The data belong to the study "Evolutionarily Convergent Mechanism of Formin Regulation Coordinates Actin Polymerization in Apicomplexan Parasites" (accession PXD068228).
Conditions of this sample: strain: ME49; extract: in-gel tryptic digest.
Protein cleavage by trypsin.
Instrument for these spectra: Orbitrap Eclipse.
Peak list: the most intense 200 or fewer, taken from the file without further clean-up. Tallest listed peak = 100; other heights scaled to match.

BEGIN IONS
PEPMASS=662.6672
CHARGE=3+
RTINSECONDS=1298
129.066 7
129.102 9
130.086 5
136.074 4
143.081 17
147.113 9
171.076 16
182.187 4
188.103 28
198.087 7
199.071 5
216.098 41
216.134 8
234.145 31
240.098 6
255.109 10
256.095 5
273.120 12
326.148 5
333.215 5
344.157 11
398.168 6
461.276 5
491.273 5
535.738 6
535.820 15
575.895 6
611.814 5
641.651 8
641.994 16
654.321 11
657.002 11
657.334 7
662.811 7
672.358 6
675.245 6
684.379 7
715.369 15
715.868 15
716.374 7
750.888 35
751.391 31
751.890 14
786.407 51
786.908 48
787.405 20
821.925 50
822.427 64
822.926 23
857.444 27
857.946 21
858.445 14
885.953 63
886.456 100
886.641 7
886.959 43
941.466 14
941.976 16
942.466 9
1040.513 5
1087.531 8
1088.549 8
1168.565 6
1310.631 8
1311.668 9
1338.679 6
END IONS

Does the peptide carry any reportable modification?
No.

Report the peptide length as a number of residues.
20 residues.

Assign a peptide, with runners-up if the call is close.
NTGAAAASVRPSPSEEQVSK
Probability: 99%
Runners-up: none

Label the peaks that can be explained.
ion	m/z
y1	147.113
y2	234.145
y3	333.215
y4	461.276
y10	1087.531
y13(2+)	715.369
y14(2+)	750.888
y15(2+)	786.407
y16(2+)	821.925
y17(2+)	857.444
y18(2+)	885.953
b2	216.098
b3	273.120
b4	344.157
y1-H2O	129.102
y1-NH3	130.086
y2-H2O	216.134
b2-H2O	198.087
b2-NH3	199.071
b3-H2O	255.109
b3-NH3	256.095
b4-H2O	326.148
b5-NH3	398.168
a2	188.103
GA internal	129.066
AA internal	143.081
y13(2+) iso1	715.868
y13(2+) iso2	716.374
y14(2+) iso1	751.391
y14(2+) iso2	751.890
y15(2+) iso1	786.908
y15(2+) iso2	787.405
y16(2+) iso1	822.427
y16(2+) iso2	822.926
y17(2+) iso1	857.946
y17(2+) iso2	858.445
y18(2+) iso1	886.456
y18(2+) iso2	886.959

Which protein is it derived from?
Bacterial alpha-2-macroglobulin MG10 domain-containing protein (TGME49_288000, S8EWM8), residues 110 to 129.

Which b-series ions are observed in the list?
b2, b3 and b4.